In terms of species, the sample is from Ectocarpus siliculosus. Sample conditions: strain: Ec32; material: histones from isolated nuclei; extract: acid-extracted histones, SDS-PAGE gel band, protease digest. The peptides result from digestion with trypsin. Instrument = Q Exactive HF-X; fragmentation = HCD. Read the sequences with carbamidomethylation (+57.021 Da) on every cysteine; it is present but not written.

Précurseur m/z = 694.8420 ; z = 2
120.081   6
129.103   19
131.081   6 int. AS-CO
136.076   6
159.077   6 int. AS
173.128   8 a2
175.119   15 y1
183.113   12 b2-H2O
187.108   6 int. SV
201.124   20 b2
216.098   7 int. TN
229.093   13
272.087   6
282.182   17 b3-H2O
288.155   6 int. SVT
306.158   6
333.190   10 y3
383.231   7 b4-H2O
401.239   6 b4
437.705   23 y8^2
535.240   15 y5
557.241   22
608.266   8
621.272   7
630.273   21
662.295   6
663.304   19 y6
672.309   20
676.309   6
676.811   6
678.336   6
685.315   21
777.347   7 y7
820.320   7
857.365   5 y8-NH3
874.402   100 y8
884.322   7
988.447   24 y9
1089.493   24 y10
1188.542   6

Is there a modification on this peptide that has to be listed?
No.

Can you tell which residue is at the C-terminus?
Arginine [R].

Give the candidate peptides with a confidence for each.
ISVTNPNQSDASR
Match confidence: 0.99

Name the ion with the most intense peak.
The signal at m/z 874.402 is annotated y8: the last 8 residues (PNQSDASR), charge 1+.